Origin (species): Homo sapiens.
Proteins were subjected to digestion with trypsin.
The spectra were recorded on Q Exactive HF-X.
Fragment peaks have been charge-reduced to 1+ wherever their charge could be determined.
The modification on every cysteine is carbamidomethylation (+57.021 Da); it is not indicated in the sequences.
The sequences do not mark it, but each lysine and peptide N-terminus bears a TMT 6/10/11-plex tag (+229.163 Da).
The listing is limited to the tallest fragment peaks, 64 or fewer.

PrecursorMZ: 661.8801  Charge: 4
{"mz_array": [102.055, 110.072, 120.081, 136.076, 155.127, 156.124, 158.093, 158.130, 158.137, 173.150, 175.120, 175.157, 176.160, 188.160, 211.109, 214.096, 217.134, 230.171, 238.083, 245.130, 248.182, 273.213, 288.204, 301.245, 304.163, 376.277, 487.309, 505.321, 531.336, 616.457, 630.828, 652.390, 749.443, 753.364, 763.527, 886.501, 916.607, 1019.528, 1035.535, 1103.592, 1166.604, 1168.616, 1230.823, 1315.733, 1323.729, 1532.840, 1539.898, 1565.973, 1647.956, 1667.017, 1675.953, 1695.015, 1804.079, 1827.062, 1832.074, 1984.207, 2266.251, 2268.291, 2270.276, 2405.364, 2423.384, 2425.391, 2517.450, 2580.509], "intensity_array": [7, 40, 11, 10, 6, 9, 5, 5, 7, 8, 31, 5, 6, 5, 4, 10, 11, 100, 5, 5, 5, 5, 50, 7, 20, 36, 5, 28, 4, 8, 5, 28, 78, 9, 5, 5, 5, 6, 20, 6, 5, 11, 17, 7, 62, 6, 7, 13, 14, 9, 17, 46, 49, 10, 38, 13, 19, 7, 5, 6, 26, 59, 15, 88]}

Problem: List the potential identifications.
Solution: M[Oxidation]KFVYKEEHPFEK, 99%

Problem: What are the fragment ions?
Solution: 376.277 = y(1), 505.321 = y(2), 652.390 = y(3), 749.443 = y(4), 886.501 = y(5), 2268.291 = y(12), 487.309 = y(2)-H2O, 916.607 = b(4)-CH4SO, 1565.973 = b(7)-CH4SO, 1695.015 = b(8)-CH4SO, 1832.074 = b(9)-CH4SO, 102.055 = imm E, 110.072 = imm H, 120.081 = imm F, 136.076 = imm Y, 230.171 = tag ion

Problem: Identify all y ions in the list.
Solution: y1, y2, y3, y4, y5 and y12.

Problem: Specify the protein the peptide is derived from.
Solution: Gamma-aminobutyric acid receptor-associated protein (GABARAP, O95166), residues 1 to 13.

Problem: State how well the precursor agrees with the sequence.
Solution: Taking 661.8799 as the calculated m/z, the error equals +0.3 ppm.

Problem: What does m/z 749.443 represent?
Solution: m/z 749.443 is y(4): the last 4 residues (PFEK), charge 1+.